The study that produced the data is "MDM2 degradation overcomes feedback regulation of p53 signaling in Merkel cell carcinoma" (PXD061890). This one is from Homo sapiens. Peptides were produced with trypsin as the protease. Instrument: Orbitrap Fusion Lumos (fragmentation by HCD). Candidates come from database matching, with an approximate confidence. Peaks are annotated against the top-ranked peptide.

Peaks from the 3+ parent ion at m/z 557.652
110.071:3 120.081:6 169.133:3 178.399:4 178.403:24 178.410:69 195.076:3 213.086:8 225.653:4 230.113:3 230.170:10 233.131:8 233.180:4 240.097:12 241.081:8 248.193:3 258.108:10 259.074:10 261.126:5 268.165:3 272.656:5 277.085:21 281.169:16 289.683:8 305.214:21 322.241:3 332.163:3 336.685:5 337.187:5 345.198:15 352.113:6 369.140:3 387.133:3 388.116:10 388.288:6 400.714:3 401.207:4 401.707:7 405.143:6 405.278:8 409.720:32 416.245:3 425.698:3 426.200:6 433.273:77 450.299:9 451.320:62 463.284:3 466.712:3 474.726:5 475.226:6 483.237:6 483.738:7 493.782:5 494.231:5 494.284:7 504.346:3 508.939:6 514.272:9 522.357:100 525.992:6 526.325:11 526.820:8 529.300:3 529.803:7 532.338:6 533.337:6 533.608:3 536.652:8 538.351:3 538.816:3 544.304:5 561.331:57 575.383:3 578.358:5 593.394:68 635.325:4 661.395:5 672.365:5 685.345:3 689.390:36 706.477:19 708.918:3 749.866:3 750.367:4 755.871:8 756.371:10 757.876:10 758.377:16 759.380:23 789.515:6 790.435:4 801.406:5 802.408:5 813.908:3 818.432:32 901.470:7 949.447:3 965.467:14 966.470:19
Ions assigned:
451.32  y1
522.36  y2
593.39  y3
706.48  y4
433.27  b1
561.33  b2
689.39  b3
818.43  b4
965.47  b5
504.35  y2-H2O
575.38  y3-H2O
789.52  y5-CH4SO
544.30  b2-NH3
672.37  b3-NH3
801.41  b4-NH3
901.47  b5-CH4SO
405.28  a1
533.34  a2
661.40  a3
790.44  a4
230.11  QE-CO internal
233.13  M[Oxidation]L-CO internal
240.10  QE-H2O internal
258.11  QE internal
259.07  EM[Oxidation]-H2O internal
261.13  M[Oxidation]L internal
277.09  EM[Oxidation] internal
332.16  M[Oxidation]LA internal
387.13  QEM[Oxidation]-H2O internal
405.14  QEM[Oxidation] internal
305.21  whole tag
802.41  b4-NH3 isotope
Putative peptide: [TMTpro]-QQQEM[Oxidation]LAAK[TMTpro] (very high, 99%)
Modifications: a TMTpro tag on the N-terminus, oxidation on M5 and a TMTpro tag on K9
Elemental formula: C59[13C]14H125N15[15N]4O22S
Theoretical neutral mass: 1669.9318 Da
Intensity explained: 54%
Backbone bonds with an ion: 8 of 8
Protein match: Histone deacetylase 5 (HDAC5, Q9UQL6)
Protein's organism: Homo sapiens
Observed mass: 1669.934 Da